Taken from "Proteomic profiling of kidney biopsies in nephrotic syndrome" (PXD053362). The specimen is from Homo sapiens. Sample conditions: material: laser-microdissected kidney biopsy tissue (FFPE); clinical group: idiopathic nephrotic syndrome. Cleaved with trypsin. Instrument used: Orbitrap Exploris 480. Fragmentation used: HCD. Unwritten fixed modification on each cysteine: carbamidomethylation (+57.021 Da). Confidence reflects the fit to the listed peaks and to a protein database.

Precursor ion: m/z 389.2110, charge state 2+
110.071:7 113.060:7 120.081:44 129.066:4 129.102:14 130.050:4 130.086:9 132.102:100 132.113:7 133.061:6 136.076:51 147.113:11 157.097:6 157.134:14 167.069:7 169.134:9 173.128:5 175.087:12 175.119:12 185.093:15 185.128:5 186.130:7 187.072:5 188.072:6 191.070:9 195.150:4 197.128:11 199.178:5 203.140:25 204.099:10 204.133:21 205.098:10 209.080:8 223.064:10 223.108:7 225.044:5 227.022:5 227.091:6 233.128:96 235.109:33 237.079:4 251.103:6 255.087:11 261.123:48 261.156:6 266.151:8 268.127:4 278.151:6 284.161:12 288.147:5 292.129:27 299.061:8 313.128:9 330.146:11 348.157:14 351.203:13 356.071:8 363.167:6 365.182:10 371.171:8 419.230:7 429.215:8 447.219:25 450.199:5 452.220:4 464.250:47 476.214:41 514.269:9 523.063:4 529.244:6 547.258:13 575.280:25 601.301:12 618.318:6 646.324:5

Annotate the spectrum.
mz,ion
132.102,y1
203.140,y2
197.128,b2
284.161,b3
447.219,b4
575.280,b5
646.324,b6
185.128,y2-H2O
266.151,b3-H2O
429.215,b4-H2O
169.134,a2
419.230,a4
330.146,int(PSY-H2O)
348.157,int(PSY)
363.167,int(YQA)
450.199,int(SYQA)
476.214,int(PSYQ)
136.076,immonium Y

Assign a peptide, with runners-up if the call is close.
VPSYQAL 90%

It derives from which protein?
Collagen alpha-1(VI) chain (COL6A1, P12109), residues 1006 to 1012.

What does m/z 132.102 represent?
The identity of the m/z 132.102 peak is y1: the last residue (L), charge 1+.